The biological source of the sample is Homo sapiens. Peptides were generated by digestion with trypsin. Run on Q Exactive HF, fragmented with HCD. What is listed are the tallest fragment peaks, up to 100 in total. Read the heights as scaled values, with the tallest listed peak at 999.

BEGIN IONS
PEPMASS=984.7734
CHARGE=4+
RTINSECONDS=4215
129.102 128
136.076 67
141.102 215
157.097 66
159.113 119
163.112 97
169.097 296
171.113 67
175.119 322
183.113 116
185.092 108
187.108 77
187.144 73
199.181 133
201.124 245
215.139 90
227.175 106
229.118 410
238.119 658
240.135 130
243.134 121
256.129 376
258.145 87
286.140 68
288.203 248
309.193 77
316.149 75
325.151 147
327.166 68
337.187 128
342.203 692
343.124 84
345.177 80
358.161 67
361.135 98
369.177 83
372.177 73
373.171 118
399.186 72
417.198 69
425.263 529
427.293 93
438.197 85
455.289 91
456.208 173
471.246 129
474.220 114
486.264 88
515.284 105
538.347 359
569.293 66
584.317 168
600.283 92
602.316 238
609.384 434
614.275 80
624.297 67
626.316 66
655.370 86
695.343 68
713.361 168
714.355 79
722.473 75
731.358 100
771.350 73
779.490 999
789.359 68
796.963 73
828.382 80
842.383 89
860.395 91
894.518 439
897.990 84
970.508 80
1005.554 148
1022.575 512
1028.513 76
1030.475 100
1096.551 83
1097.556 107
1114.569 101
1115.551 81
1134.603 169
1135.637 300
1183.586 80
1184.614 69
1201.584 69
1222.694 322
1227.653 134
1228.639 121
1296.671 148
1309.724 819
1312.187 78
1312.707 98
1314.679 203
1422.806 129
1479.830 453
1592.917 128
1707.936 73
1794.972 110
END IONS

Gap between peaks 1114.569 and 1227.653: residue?
A residue mass of 113.084, that of leucine or isoleucine (L/I), matches the observed gap of 113.084.

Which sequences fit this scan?
- LDLLEEKEGSLSPASVGSDTLSDLGISSLQDGLALHIR (almost certain)

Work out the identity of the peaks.
129.102 int. VG-CO | 141.102 int. PA-CO | 157.097 int. VG | 159.113 int. SV-CO | 169.097 int. PA | 171.113 int. LG | 175.119 y(1) | 185.092 int. SP | 187.108 int. SV | 187.144 int. TL-CO | 199.181 int. LL-CO | 201.124 a(2) | 215.139 int. TL | 227.175 int. LL | 229.118 b(2) | 238.119 int. SPA-H2O | 240.135 int. EK-H2O | 243.134 int. LE | 256.129 int. SPA | 258.145 int. EK | 286.140 int. DLG | 288.203 y(2) | 316.149 int. LSD | 342.203 b(3) | 345.177 int. GSLS | 361.135 int. GSDT | 372.177 int. LEE | 373.171 int. SDLG | 417.198 int. SDTL | 425.263 y(3) | 427.293 a(4) | 455.289 b(4) | 471.246 int. DLLE | 538.347 y(4) | 609.384 y(5) | 655.370 y(12)²⁺ | 722.473 y(6) | 779.490 y(7) | 796.963 y(15)²⁺ | 894.518 y(8) | 897.990 y(17)²⁺ | 970.508 b(8) | 1005.554 y(9)-NH3 | 1022.575 y(9) | 1096.551 b(10)-H2O | 1097.556 b(10)-H2O 13C | 1114.569 b(10) | 1134.603 y(22)²⁺ | 1222.694 y(11) | 1227.653 b(11) | 1296.671 b(12)-H2O | 1309.724 y(12) | 1314.679 b(12) | 1422.806 y(13) | 1479.830 y(14) | 1592.917 y(15) | 1707.936 y(16) | 1794.972 y(17)

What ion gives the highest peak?
The m/z 779.490 peak is y(7), meaning the last 7 residues (GLALHIR), charge 1+.

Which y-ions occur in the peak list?
y1, y2, y3, y4, y5, y6, y7, y8, y9, y11, y12, y13, y14, y15, y16, y17 and y22.